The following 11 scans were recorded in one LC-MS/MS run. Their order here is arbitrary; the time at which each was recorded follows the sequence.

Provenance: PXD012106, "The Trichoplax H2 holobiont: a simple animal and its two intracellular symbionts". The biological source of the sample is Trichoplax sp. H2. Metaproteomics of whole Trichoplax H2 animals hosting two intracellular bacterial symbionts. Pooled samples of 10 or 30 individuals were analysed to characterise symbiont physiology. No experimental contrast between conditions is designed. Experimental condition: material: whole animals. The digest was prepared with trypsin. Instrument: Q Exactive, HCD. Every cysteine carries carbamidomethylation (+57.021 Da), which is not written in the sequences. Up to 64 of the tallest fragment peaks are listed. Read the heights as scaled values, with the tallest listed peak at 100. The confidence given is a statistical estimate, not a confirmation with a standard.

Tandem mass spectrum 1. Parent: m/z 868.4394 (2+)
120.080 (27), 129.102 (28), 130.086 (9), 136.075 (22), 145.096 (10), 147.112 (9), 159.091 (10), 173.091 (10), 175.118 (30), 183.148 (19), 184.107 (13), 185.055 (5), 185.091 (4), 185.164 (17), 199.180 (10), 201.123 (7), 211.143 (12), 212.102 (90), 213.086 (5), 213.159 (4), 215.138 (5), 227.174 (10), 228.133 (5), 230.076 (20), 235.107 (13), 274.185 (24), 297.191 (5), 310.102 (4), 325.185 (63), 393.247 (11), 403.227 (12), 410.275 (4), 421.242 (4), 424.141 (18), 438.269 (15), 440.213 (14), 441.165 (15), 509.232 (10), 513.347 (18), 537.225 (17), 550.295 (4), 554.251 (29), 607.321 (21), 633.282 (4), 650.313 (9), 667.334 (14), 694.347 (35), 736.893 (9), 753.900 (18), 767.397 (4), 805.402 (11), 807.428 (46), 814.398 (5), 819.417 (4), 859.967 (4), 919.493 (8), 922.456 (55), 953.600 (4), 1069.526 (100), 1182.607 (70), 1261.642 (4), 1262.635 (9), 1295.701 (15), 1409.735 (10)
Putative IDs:
  DNPNLLFDLSGFEVR - very strong
Matched peaks: 120.080 [imm F]; 175.118 [y1]; 184.107 [internal NP-CO]; 199.180 [internal LL-CO]; 201.123 [internal LS]; 212.102 [internal NP]; 227.174 [internal LL]; 228.133 [internal NL]; 230.076 [b2]; 274.185 [y2]; 310.102 [b3-NH3]; 325.185 [internal PNL]; 403.227 [y3]; 424.141 [b4-NH3]; 438.269 [internal PNLL]; 441.165 [b4]; 537.225 [b5-NH3]; 550.295 [y4]; 554.251 [b5]; 607.321 [y5]; 650.313 [b6-NH3]; 667.334 [b6]; 694.347 [y6]; 753.900 [y13 2+]; 807.428 [y7]; 814.398 [b7]; 922.456 [y8]; 1069.526 [y9]; 1182.607 [y10]; 1295.701 [y11]; 1409.735 [y12]
RT (min): 404.4

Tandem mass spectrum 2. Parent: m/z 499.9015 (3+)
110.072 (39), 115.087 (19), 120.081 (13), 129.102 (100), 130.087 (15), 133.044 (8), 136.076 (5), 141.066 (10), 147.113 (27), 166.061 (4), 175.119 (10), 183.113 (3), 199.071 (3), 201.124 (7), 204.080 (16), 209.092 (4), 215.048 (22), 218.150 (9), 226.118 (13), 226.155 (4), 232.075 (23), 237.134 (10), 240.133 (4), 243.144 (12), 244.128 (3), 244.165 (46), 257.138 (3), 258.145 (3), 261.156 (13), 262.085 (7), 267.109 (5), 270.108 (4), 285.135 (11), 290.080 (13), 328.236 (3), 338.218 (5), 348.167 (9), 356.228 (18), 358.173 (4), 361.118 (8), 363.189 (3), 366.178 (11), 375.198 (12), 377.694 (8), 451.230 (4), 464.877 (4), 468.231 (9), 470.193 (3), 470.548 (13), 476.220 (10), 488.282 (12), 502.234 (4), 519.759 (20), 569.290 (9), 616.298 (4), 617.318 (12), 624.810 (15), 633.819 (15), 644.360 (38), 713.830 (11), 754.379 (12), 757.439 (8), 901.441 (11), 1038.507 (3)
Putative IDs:
  ACEVHFHEINNK - very strong
Matched peaks: 110.072 [imm H]; 120.081 [imm F]; 129.102 [y1-H2O]; 130.087 [y1-NH3]; 133.044 [imm C(cam)]; 147.113 [y1]; 204.080 [a2]; 232.075 [b2]; 244.128 [y2-NH3]; 261.156 [y2]; 348.167 [internal EVH-H2O]; 358.173 [y3-NH3]; 361.118 [b3]; 366.178 [internal EVH]; 375.198 [y3]; 377.694 [y6 2+]; 451.230 [y7 2+]; 476.220 [y11 3+]; 488.282 [y4]; 519.759 [y8 2+]; 569.290 [y9 2+]; 617.318 [y5]; 624.810 [y10-H2O 2+]; 633.819 [y10 2+]; 713.830 [y11 2+]; 754.379 [y6]; 901.441 [y7]; 1038.507 [y8]
Looks chimeric with: GGKLPLASEK [z=2] - 243.144 [b3]; 356.228 [b4]; 363.189 [y3]; 644.360 [y6]; 757.439 [y7]
RT (min): 53.0

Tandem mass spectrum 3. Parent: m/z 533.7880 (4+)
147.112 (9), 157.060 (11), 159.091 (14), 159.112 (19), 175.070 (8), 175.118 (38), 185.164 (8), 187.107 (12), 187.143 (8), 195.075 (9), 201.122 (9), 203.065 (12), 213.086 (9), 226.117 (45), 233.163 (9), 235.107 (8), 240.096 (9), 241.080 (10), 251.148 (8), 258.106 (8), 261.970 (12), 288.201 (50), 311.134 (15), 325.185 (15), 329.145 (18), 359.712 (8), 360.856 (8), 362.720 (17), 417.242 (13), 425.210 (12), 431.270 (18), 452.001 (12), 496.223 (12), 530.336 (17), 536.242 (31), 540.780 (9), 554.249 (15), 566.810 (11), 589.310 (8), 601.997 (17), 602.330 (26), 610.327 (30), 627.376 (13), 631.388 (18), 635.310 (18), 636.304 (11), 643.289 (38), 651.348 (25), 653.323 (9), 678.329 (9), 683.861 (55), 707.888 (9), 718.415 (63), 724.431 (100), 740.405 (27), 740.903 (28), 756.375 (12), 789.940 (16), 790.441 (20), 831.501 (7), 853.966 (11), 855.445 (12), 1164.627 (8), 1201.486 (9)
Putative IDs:
  QEAPQVLFSHRDPPLELR - very strong
Matched peaks: 175.118 [y1]; 213.086 [internal DP]; 226.117 [internal PQ]; 235.107 [internal FS]; 240.096 [b2-H2O]; 241.080 [b2-NH3]; 258.106 [b2]; 288.201 [y2]; 311.134 [b3-H2O]; 325.185 [internal PQV]; 329.145 [b3]; 362.720 [y6 2+]; 417.242 [y3]; 496.223 [internal SHRD]; 530.336 [y4]; 536.242 [b5-H2O]; 554.249 [b5]; 566.810 [y9 2+]; 601.997 [y15 3+]; 602.330 [y15 3+ iso1]; 610.327 [y10 2+]; 627.376 [y5]; 635.310 [b6-H2O]; 636.304 [b6-NH3]; 653.323 [b6]; 683.861 [y11 2+]; 724.431 [y6]; 740.405 [y12 2+]; 740.903 [y12 2+ iso1]; 789.940 [y13 2+]; 790.441 [y13 2+ iso1]; 853.966 [y14 2+]
RT (min): 392.6

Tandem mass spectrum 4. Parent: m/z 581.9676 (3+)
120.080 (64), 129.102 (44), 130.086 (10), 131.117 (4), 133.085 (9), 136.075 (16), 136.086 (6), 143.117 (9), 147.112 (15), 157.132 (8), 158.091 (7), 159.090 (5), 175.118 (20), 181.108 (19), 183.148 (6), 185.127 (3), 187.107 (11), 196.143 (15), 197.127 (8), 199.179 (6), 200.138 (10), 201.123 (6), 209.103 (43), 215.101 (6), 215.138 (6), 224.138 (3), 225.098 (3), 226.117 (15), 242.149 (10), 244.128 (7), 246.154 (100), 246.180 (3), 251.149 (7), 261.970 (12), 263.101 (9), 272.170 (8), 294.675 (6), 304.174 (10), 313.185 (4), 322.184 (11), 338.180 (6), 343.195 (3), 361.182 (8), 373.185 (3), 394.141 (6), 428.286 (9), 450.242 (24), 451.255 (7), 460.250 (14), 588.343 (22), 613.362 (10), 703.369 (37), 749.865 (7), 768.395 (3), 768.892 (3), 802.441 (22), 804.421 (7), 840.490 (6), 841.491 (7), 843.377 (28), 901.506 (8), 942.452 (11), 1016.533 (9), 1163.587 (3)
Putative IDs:
  HALQMFDVVDKVDAR - very strong
Matched peaks: 120.080 [imm F]; 157.132 [internal AL-CO]; 158.091 [y1-NH3]; 175.118 [y1]; 181.108 [a2]; 185.127 [internal AL]; 187.107 [internal DV-CO]; 209.103 [b2]; 215.101 [internal DV]; 242.149 [internal LQ]; 244.128 [internal DK]; 246.154 [y2]; 263.101 [internal FD]; 294.675 [y5 2+]; 304.174 [b3-H2O]; 313.185 [internal ALQ]; 322.184 [b3]; 343.195 [internal VDK]; 361.182 [y3]; 394.141 [internal MFD]; 450.242 [b4]; 451.255 [y8 2+]; 460.250 [y4]; 588.343 [y5]; 703.369 [y6]; 749.865 [b13 2+]; 768.395 [y13 2+]; 768.892 [y13 2+ iso1]; 802.441 [y7]; 843.377 [b7]; 901.506 [y8]; 942.452 [b8]; 1016.533 [y9]; 1163.587 [y10]
RT (min): 399.1

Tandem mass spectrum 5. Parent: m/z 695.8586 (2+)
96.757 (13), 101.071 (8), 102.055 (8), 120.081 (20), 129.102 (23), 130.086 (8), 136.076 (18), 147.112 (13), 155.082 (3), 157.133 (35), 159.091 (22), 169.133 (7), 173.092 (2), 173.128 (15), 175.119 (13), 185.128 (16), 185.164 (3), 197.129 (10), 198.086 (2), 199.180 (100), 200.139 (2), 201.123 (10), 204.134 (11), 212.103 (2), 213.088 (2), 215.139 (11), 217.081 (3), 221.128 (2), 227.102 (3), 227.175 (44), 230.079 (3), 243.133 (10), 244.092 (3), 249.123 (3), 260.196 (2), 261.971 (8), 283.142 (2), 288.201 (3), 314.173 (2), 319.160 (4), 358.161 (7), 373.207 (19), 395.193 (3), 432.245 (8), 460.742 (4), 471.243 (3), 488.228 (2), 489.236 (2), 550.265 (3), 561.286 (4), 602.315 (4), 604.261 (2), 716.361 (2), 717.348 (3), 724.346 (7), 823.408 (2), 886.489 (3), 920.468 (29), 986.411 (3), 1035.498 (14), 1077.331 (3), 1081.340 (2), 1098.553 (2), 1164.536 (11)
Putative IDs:
  LLEDPVYEIDGK - very strong
Matched peaks: 102.055 [imm E]; 129.102 [y1-H2O]; 130.086 [y1-NH3]; 136.076 [imm Y]; 147.112 [y1]; 169.133 [internal PV-CO]; 197.129 [internal PV]; 199.180 [a2]; 204.134 [y2]; 213.088 [internal DP]; 215.139 [internal LE-CO]; 227.175 [b2]; 243.133 [internal LE]; 319.160 [y3]; 358.161 [internal LED]; 432.245 [y4]; 460.742 [y8 2+]; 471.243 [b4]; 489.236 [internal PVYE]; 561.286 [y5]; 602.315 [internal PVYEI]; 717.348 [internal PVYEID]; 724.346 [y6]; 920.468 [y8]; 1035.498 [y9]; 1164.536 [y10]
RT (min): 207.6

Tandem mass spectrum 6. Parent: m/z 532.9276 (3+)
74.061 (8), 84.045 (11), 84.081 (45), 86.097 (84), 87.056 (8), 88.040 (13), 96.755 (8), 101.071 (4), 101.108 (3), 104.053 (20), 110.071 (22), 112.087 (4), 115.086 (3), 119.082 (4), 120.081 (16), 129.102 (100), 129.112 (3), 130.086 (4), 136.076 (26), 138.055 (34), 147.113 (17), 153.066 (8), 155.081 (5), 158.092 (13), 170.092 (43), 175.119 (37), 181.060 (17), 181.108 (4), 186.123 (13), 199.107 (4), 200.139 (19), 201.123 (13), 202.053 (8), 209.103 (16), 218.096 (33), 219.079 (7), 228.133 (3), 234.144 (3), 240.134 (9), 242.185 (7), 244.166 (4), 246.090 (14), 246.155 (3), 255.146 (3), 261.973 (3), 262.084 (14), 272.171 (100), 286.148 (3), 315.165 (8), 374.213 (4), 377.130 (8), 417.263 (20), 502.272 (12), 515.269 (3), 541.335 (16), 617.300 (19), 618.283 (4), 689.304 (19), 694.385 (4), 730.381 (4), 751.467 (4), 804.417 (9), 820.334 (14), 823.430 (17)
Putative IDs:
  AM(+15.99)YEKEVIDQQAR - very strong
Matched peaks: 84.045 [imm E-H2O]; 84.081 [imm K-NH3]; 86.097 [imm L/I]; 88.040 [imm D]; 101.071 [imm Q]; 101.108 [imm K]; 104.053 [imm M]; 112.087 [imm R-NH3]; 129.112 [imm R]; 136.076 [imm Y]; 155.081 [b2-CH4SO]; 158.092 [y1-NH3]; 175.119 [y1]; 219.079 [b2]; 246.155 [y2]; 374.213 [y3]; 502.272 [y4]; 617.300 [y5]; 730.381 [y6]
RT (min): 66.6

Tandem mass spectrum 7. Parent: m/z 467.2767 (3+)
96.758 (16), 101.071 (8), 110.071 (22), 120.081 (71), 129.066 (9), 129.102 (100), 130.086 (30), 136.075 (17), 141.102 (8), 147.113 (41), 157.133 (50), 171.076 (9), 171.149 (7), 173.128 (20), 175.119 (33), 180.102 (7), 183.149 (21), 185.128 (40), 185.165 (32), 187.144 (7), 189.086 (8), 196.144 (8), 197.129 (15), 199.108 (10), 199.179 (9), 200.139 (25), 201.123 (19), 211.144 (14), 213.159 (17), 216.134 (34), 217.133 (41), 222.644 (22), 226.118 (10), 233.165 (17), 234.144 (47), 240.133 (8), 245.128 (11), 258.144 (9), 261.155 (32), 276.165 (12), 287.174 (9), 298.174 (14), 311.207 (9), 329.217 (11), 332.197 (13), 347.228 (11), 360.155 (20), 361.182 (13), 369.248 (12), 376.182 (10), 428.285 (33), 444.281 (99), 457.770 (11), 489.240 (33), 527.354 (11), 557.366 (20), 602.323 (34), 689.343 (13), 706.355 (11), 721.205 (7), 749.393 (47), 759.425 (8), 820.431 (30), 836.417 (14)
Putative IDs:
  SKLVVNSDIPLSK - very strong
Matched peaks: 129.102 [y1-H2O]; 130.086 [y1-NH3]; 147.113 [y1]; 199.108 [b2-NH3]; 216.134 [b2]; 222.644 [y4 2+]; 234.144 [y2]; 298.174 [internal PLS]; 311.207 [b3-H2O]; 329.217 [b3]; 347.228 [y3]; 428.285 [b4]; 444.281 [y4]; 527.354 [b5]; 557.366 [y5]; 759.425 [y7]
RT (min): 128.6

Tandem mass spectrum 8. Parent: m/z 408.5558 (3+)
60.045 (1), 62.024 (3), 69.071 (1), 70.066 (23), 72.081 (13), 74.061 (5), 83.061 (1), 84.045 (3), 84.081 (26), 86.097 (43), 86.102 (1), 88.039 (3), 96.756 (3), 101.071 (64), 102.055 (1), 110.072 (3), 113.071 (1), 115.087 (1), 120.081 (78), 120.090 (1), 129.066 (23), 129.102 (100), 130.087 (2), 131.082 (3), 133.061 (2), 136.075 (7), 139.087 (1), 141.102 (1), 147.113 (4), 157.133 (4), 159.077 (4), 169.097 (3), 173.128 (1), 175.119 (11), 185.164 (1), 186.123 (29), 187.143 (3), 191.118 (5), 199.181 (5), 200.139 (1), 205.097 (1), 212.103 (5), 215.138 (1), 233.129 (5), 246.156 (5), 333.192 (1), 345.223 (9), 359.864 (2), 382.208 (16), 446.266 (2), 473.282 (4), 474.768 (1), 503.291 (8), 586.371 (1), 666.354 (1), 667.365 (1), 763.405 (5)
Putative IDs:
  GAFGKPYGTVAR - very strong
Matched peaks: 70.066 [imm P]; 72.081 [imm V]; 74.061 [imm T]; 84.081 [imm K-NH3]; 101.071 [a2]; 120.081 [imm F]; 129.066 [b2]; 131.082 [internal GT-CO]; 136.075 [imm Y]; 159.077 [internal GT]; 175.119 [y1]; 186.123 [internal GK]; 205.097 [internal FG]; 246.156 [y2]; 333.192 [internal FGK]; 345.223 [y3]; 382.208 [y7 2+]; 446.266 [y4]; 474.768 [y9 2+]; 503.291 [y5]; 666.354 [y6]; 763.405 [y7]
RT (min): 65.7

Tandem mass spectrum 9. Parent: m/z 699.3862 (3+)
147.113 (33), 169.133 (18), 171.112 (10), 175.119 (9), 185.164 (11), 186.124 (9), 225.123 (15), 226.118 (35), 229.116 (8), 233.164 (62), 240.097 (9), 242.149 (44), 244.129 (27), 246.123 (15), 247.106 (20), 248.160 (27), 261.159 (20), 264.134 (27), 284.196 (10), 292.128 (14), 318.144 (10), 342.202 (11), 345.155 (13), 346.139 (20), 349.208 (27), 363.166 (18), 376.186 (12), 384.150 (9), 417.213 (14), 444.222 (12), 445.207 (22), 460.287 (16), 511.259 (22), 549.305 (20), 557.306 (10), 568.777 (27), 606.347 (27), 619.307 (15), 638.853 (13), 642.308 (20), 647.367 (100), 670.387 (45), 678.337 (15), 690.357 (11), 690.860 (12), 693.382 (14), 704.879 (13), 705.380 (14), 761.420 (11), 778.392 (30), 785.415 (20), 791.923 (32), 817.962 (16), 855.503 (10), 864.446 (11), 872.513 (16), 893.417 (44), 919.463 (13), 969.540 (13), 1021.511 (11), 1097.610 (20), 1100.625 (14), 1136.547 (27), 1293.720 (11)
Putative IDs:
  QYAVILDPVGANGKPQLGQK - very strong
Matched peaks: 147.113 [y1]; 264.134 [a2]; 284.196 [internal AVI]; 292.128 [b2]; 342.202 [internal ILD]; 345.155 [b3-H2O]; 346.139 [b3-NH3]; 363.166 [b3]; 444.222 [b4-H2O]; 445.207 [b4-NH3]; 549.305 [y11 2+]; 557.306 [b5-H2O]; 638.853 [y13-NH3 2+]; 647.367 [y13 2+]; 670.387 [y6]; 693.382 [precursor-H2O 3+]; 704.879 [y14 2+]; 705.380 [b14-NH3 2+]; 761.420 [y15 2+]; 785.415 [b7-H2O]; 817.962 [y16 2+]; 855.503 [y8]; 969.540 [y9]; 1097.610 [y11]; 1293.720 [y13]
RT (min): 188.7

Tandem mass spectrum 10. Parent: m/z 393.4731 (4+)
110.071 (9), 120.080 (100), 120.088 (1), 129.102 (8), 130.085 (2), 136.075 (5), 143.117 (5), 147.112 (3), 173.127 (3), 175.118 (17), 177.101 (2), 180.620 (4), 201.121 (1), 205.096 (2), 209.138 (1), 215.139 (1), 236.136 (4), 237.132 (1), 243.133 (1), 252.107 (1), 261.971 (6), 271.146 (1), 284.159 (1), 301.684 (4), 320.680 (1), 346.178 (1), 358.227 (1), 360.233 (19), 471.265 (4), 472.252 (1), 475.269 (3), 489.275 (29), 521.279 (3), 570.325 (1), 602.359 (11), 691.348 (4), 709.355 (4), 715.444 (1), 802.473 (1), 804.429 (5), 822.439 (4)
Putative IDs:
  FGLNHVTSLIEGKR - very strong
Matched peaks: 110.071 [imm H]; 120.080 [imm F]; 173.127 [internal VT-CO]; 175.118 [y1]; 177.101 [a2]; 180.620 [y3 2+]; 201.121 [internal VT]; 205.096 [b2]; 209.138 [internal HV-CO]; 215.139 [internal IE-CO]; 236.136 [y4-H2O 2+]; 237.132 [internal HV]; 243.133 [internal IE]; 252.107 [internal NH]; 301.684 [y5 2+]; 358.227 [y6 2+]; 360.233 [y3]; 471.265 [y4-H2O]; 472.252 [y4-NH3]; 475.269 [y13 3+]; 489.275 [y4]; 570.325 [y10 2+]; 602.359 [y5]; 715.444 [y6]; 802.473 [y7]
RT (min): 399.4

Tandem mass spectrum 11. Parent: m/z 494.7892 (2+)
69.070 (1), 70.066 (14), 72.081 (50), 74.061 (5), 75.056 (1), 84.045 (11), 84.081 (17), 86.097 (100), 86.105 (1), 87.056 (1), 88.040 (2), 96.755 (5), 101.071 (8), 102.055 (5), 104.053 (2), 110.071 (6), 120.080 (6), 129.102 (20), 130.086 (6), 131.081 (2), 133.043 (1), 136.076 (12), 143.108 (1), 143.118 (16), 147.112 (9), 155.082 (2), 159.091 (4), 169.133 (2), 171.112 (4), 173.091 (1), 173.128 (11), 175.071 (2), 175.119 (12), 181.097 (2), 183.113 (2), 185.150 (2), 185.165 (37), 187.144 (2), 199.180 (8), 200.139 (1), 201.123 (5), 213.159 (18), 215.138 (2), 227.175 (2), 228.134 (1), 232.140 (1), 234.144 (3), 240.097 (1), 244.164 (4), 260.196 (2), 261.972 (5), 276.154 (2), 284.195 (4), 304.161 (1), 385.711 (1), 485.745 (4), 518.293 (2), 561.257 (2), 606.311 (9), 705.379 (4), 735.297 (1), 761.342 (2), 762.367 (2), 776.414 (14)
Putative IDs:
  IVAVGSSVEK - strong
Matched peaks: 72.081 [imm V]; 84.045 [imm E-H2O]; 84.081 [imm K-NH3]; 86.097 [imm L/I]; 102.055 [imm E]; 129.102 [y1-H2O]; 130.086 [y1-NH3]; 143.118 [internal VA-CO]; 147.112 [y1]; 171.112 [internal VA]; 175.071 [internal SS]; 185.165 [a2]; 213.159 [b2]; 228.134 [internal AVG]; 276.154 [y2]; 284.195 [b3]; 606.311 [y6]; 705.379 [y7]; 776.414 [y8]
RT (min): 72.9